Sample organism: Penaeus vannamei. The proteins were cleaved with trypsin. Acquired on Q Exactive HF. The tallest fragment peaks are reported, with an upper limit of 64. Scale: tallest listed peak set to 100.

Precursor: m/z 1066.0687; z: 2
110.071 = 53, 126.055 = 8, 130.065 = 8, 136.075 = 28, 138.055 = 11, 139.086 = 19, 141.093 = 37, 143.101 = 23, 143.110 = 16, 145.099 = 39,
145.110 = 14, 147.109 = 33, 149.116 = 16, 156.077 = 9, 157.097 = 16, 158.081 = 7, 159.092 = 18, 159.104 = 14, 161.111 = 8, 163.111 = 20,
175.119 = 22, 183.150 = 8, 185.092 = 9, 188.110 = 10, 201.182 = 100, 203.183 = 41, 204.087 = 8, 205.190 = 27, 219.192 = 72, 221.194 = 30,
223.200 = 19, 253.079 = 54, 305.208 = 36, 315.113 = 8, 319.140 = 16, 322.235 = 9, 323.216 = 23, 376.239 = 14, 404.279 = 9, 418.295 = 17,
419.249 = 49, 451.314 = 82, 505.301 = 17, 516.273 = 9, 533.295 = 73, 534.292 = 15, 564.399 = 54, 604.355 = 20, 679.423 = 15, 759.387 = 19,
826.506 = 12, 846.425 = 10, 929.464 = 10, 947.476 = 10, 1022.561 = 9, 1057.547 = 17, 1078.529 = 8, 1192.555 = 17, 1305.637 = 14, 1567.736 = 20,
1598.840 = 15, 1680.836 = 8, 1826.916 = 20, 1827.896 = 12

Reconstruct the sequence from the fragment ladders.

Precursor: m/z 1066.0687; charge: 2+; neutral mass: 2130.123 Da.

The y-ion series, read from the C-terminus, with a start of 19.018 (water plus a proton):
y1 451.314: +432.296 = K(+304.21)
y2 564.399: +113.085 = L/I
y3 679.423: +115.024 = D
y4 826.506: +147.083 = F
y? 1598.840: +772.334 = a stretch of undetermined residues
What remains between the final y ion and the whole peptide (MH+)? 532.29 = a gap consistent with M + P, or N + N, after taking off the terminal +304.21

From the N-terminus, the b series, with one proton (1.007) as its origin:
b1 419.249: +418.242 = N with the terminal +304.21
b2 533.295: +114.046 = N
b4 759.387: +226.092 = a gap consistent with E + P
b5 846.425: +87.038 = S
b6 947.476: +101.051 = T
b7 1078.529: +131.053 = M
b8 1192.555: +114.026 = N
b9 1305.637: +113.082 = L/I
b11 1567.736: +262.099 = a gap consistent with D + F, or M + M
b12 1680.836: +113.100 = L/I
Beyond the last b ion, up to the whole peptide (MH+, less water): 432.28 = K(+304.21)

Putting the steps together: [+304.2054]-NN[226.092 Da]STMNLFDLK[+304.2054]. This is not a full sequence. I and L are not distinguished.

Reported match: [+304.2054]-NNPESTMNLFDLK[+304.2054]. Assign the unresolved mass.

226.092 = PE (calculated 226.095)
Peptide mass: 2130.124 Da (calculated).

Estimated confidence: near certain
Assigned peaks: 451.314 = y1 | 533.295 = b2 | 564.399 = y2 | 419.249 = b1 | 1567.736 = b11 | 759.387 = b4 | 1192.555 = b8 | 1057.547 = parent-NH3^2 | 505.301 = a2 | 1598.840 = y11 | 679.423 = y3 | 1305.637 = b9 | 826.506 = y4 | 846.425 = b5 | 947.476 = b6 | 929.464 = b6-H2O | 516.273 = b2-NH3 | 1078.529 = b7 | 1680.836 = b12